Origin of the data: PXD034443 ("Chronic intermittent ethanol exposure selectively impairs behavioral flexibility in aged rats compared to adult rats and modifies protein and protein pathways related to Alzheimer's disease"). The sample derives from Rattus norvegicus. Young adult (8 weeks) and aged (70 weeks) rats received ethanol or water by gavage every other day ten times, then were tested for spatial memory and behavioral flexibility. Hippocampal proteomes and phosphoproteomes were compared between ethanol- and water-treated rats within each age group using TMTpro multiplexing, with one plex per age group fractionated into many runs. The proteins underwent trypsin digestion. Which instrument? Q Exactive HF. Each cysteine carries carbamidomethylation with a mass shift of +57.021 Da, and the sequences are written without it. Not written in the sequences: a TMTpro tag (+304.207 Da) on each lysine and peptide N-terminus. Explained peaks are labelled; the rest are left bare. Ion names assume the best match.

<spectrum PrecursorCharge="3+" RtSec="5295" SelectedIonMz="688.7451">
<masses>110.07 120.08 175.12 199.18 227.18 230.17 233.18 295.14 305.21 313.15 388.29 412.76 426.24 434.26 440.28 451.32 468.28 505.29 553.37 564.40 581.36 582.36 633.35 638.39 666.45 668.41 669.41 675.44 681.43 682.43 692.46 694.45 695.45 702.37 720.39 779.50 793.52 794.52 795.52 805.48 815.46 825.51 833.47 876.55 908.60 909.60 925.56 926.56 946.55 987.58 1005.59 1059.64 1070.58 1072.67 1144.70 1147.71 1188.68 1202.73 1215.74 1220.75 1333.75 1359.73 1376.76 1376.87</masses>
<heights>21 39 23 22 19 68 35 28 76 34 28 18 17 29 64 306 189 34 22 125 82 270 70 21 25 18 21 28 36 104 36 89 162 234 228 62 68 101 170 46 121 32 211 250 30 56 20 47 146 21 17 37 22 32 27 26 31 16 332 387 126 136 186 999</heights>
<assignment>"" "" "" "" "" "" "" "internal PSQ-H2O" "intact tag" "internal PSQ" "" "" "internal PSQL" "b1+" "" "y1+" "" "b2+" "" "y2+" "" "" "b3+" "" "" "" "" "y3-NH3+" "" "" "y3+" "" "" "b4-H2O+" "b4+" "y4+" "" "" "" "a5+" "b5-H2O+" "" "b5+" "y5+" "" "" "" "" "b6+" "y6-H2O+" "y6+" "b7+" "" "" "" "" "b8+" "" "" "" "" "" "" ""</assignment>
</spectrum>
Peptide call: EAQSILLEPSQLK (confidence 0.99)
Modified residues: only the fixed ones
Precursor error: +0.5 ppm
Matched intensity: 34%
Bonds covered: 12 of 12
Precursor neutral mass: 2063.213 Da